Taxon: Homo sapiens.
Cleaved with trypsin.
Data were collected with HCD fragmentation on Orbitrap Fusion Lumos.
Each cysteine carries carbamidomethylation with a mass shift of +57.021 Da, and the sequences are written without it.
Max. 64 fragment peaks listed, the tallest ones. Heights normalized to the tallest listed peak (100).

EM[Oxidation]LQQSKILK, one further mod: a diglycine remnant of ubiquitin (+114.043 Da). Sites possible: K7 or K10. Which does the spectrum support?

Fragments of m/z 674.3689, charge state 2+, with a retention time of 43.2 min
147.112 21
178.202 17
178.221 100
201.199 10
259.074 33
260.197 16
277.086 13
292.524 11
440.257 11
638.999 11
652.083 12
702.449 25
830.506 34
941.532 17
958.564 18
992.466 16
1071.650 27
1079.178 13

y1 at 147.112 and y2 at 260.197 can be explained by K7 but not by K10. The modification is placed on K7, which gives EM[Oxidation]LQQSK[GG]ILK.

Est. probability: 99%
Fragment annotation:
- 147.112: y1
- 259.074: b2-H2O
- 260.197: y2
- 277.086: b2
- 702.449: y5
- 830.506: y6
- 941.532: y7-NH3
- 958.564: y7
- 1071.650: y8